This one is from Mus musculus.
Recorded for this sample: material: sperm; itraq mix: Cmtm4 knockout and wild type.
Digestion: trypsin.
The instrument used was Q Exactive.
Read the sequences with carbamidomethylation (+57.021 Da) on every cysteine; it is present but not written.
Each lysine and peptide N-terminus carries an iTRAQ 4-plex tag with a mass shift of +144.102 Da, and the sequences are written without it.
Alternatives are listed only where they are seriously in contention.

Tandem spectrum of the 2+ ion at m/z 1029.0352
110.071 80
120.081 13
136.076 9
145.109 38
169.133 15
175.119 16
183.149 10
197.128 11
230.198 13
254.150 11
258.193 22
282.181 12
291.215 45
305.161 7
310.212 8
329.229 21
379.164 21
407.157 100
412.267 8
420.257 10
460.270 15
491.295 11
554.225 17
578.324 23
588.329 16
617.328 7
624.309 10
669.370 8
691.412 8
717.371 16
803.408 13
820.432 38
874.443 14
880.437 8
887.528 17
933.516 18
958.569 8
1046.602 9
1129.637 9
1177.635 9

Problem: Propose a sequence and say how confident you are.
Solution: LAMQEFM[Oxidation]ILPVGASSFR
P(correct): 99%

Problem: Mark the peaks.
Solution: 120.081 (immonium F), 145.109 (intact tag), 175.119 (y1), 230.198 (a1), 254.150 (PVG internal), 258.193 (b1), 305.161 (y2-NH3), 310.212 (LPV internal), 329.229 (b2), 460.270 (b3), 588.329 (b4), 624.309 (y6), 717.371 (b5), 803.408 (y8-NH3), 820.432 (y8), 933.516 (y9), 1046.602 (y10), 1129.637 (y11-CH4SO)

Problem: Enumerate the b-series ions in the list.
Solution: b1, b2, b3, b4 and b5.

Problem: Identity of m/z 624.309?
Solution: At m/z 624.309 the ion is y6, which denotes the last 6 residues (GASSFR), charge 1+.